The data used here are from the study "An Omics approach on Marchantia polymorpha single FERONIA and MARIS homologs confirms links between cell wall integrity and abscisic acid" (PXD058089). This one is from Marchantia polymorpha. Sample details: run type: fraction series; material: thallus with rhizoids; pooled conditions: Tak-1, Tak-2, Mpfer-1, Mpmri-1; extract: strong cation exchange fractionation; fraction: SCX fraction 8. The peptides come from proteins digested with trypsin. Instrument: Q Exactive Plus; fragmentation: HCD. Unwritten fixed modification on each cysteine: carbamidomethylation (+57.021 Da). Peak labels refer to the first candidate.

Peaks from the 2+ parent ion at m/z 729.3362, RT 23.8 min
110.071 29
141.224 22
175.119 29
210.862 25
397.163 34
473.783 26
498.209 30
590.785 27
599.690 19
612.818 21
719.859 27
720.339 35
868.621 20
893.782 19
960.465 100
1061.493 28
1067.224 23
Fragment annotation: 110.071 [immonium H]; 397.163 [b(3)]; 498.209 [b(4)]; 590.785 [y(11)-H2O++]; 720.339 [prec-H2O++]; 960.465 [y(9)]; 1061.493 [y(10)]
Shortlist:
- MQHTPLSTQGDDK [60%]
Precursor neutral mass: 1456.658 Da